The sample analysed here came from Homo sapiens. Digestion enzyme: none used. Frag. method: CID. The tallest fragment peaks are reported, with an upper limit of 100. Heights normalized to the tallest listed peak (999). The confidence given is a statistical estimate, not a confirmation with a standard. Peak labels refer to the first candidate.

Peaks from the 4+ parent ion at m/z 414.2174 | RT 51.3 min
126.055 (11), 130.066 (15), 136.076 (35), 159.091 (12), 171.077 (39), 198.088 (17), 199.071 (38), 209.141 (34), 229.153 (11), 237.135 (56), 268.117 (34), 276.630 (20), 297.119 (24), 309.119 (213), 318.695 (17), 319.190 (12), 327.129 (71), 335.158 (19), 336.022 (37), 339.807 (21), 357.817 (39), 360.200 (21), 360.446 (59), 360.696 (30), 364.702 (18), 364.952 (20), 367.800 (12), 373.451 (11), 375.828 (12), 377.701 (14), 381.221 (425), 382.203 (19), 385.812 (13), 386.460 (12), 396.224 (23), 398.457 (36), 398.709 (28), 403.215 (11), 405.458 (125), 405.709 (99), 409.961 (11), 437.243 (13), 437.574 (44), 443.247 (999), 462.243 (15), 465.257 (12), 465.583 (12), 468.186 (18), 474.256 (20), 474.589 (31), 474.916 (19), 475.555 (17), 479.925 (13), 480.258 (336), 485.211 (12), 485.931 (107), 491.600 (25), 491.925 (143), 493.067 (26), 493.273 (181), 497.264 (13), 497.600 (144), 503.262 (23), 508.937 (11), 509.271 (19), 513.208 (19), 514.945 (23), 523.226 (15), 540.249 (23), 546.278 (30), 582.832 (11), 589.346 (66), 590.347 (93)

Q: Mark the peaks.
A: 381.221 (y3 +KAY), 319.190 (y5++ +QK), 493.273 (y8++ +GYK), 443.247 (y10+++ +WR), 485.931 (y11+++ +Q), 364.702 (y11++++), 514.945 (y12+++ +S), 386.460 (y12++++), 199.071 (b2 +(pyro)-QS), 327.129 (b3 +Q), 513.208 (b4 +W), 335.158 (b5++ +R), 491.600 (b12+++), 309.119 (b3-H2O), 171.077 (a2), 485.211 (a4), 409.961 (p-NH3++++), 136.076 (immonium Y), 159.091 (immonium W), 364.952 (y11++++ isotope)

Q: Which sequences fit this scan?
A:
#1 (pyro)-QSQWRGYKQKKAY - 98%